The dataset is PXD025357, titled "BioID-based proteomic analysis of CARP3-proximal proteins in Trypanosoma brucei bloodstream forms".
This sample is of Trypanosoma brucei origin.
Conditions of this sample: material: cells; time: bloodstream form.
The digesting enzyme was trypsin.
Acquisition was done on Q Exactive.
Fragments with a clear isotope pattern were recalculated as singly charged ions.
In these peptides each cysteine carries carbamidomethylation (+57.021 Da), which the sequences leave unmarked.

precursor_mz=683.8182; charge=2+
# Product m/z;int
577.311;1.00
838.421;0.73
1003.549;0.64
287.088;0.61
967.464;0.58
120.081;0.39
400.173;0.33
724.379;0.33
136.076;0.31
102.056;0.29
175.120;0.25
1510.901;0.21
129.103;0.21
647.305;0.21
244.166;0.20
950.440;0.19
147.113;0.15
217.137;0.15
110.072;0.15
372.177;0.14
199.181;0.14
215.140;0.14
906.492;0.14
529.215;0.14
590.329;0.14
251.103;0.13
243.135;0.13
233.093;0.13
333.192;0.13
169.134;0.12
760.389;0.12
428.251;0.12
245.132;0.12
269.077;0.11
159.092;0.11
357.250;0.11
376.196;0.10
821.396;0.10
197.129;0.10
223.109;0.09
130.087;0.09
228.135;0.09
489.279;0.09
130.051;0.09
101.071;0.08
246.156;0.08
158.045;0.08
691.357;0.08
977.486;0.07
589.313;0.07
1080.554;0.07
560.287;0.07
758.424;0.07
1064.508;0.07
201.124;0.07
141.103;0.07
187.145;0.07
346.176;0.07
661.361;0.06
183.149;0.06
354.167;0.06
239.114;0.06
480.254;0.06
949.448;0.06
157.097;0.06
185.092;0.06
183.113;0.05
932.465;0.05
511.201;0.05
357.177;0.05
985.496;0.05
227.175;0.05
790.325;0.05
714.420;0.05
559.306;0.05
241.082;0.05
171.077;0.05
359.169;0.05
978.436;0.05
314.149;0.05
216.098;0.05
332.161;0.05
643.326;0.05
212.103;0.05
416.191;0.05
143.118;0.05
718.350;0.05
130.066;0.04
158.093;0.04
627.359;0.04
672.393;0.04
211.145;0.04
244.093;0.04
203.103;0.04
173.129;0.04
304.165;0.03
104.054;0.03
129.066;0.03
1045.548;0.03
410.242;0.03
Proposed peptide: [Formyl]-EELENFPFSAR
P(correct): 90%
Next best: nothing close
Modifications: formylation on the N-terminus; Chemical formula: C61H87N15O21; Calculated mass: 1365.6201 Da; Error: +1.3 ppm; Share of listed intensity explained: 51%; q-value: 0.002; Protein's organism: Trypanosoma brucei; Order taken from the database: none
Peak identities: y1 175.120 | y2 246.156 | y3 333.192 | y4 480.254 | y5 577.311 | y6 724.379 | y7 838.421 | y8 967.464 | y9 1080.554 | b1 158.045 | b2 287.088 | b3 400.173 | b4 529.215 | b6 790.325 | y1-NH3 158.093 | y5-NH3 560.287 | y7-NH3 821.396 | y8-H2O 949.448 | y8-NH3 950.440 | b2-H2O 269.077 | b4-H2O 511.201 | a1 130.051 | a3 372.177 | int(EL-CO) 215.140 | int(EN-CO) 216.098 | int(EL) 243.135 | int(EN) 244.093 | int(PFS-H2O) 314.149 | int(PFS) 332.161 | int(LEN) 357.177 | int(NFP) 359.169 | Imm-E 102.056 | Imm-F 120.081